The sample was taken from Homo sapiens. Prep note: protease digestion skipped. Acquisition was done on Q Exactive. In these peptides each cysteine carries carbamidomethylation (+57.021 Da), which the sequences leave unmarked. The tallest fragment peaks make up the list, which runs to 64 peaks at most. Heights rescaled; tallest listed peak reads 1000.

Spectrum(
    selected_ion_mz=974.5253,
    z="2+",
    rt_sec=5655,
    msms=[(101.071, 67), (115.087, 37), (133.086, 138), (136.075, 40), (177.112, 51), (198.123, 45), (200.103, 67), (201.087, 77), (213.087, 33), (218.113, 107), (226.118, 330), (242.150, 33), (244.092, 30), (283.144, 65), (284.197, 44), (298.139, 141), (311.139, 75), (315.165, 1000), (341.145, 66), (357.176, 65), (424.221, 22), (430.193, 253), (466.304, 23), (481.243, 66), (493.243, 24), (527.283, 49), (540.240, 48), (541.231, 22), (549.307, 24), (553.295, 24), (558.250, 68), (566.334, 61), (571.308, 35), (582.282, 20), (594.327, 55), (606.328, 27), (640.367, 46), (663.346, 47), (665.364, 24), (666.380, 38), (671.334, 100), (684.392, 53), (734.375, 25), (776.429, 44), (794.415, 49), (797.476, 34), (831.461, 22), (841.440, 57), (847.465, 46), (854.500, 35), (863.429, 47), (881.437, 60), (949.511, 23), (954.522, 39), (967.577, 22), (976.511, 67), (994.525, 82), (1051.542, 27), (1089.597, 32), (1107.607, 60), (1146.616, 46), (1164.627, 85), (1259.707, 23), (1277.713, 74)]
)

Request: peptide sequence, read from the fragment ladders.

Taking the precursor at m/z 974.5253 with its charge of 2+, we get a neutral mass of 1947.036 Da.

y series from the C-terminal end, starting value H2O + H+ (19.018):
y2 218.113: +199.095 = a gap that fits A + Q (order open)
y3 315.165: +97.052 = P
y4 430.193: +115.028 = D
y5 558.250: +128.057 = Q
y6 671.334: +113.084 = L/I
y8 841.440: +170.106 = a gap that fits A + V, or G + L/I (order open)
y9 954.522: +113.082 = L/I
From the last y ion up to MH+: 993.52 = a gap (residues unknown)

Series: b; read from: N-terminus; start: a proton (1.007):
b2 311.139: +310.132 = a gap that fits F + Y (order open)
b3 424.221: +113.082 = L/I
b4 481.243: +57.022 = G
b5 594.327: +113.084 = L/I
b6 665.364: +71.037 = A
b8 881.437: +216.073 = a gap that fits D + T, or E + S (order open)
b9 994.525: +113.088 = L/I
b10 1107.607: +113.082 = L/I
b11 1164.627: +57.020 = G
b12 1277.713: +113.086 = L/I

From these steps alone: <310.132>LGLA<216.073>LLGLLQDP<199.095>. L is written for L/I.

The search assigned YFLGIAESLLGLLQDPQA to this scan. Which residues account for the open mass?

The gap of 310.132 is YF, calculated 310.132.
The gap of 216.073 is ES, calculated 216.075.
The gap of 199.095 is QA, calculated 199.096.
Peptide mass: 1947.035 Da (calculated).

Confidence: 99%
Marked peaks: 101.07 Q immonium, 136.08 Y immonium, 198.12 internal PQ-28, 200.10 y2-18, 201.09 y2-17, 213.09 internal DP, 218.11 y2, 226.12 internal PQ, 242.15 internal LQ, 244.09 internal QD, 283.14 a2, 284.20 internal LGI, 298.14 y3-17, 311.14 b2, 315.17 y3, 341.15 internal QDP, 357.18 internal LQD, 424.22 b3, 430.19 y4, 481.24 b4, 540.24 y5-18, 558.25 y5, 566.33 a5, 594.33 b5, 665.36 b6, 671.33 y6, 841.44 y8, 863.43 b8-18, 881.44 b8, 954.52 y9, 976.51 b9-18, 994.53 b9, 1089.60 b10-18, 1107.61 b10, 1146.62 b11-18, 1164.63 b11, 1259.71 b12-18, 1277.71 b12